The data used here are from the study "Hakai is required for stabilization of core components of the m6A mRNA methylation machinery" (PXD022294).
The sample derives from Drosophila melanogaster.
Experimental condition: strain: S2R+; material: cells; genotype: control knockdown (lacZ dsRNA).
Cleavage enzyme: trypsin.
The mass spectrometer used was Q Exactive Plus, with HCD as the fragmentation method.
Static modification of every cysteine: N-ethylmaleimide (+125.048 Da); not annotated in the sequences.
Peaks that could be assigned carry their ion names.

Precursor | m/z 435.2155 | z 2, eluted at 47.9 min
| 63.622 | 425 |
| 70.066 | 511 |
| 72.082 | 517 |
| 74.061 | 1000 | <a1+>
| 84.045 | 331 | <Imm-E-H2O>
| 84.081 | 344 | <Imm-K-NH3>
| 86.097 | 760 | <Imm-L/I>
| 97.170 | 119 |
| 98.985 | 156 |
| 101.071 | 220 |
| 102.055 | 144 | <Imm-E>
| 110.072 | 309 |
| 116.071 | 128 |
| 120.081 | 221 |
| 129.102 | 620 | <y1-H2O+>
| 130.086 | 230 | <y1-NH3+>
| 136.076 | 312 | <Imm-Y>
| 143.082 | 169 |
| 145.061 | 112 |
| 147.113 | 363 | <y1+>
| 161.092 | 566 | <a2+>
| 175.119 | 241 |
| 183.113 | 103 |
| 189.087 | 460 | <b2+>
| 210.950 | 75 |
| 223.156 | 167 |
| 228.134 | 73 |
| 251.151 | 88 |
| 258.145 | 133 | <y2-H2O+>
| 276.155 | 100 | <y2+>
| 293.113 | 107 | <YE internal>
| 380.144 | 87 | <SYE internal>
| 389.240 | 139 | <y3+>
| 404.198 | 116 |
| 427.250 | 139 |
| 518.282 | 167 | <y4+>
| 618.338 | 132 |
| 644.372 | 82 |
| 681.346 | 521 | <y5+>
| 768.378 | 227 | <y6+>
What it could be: {"TSYELEK": "99%"}
Mass error: -1.6 ppm | Explained intensity: 62% | Cleavages seen: 6 of 6 | Protein match: Phosphoribosylformylglycinamidine synthase (Pfas, P35421) | Protein positions: 1037-1043 | Measured neutral mass: 868.416 Da | Order not fixed by the main ion series: none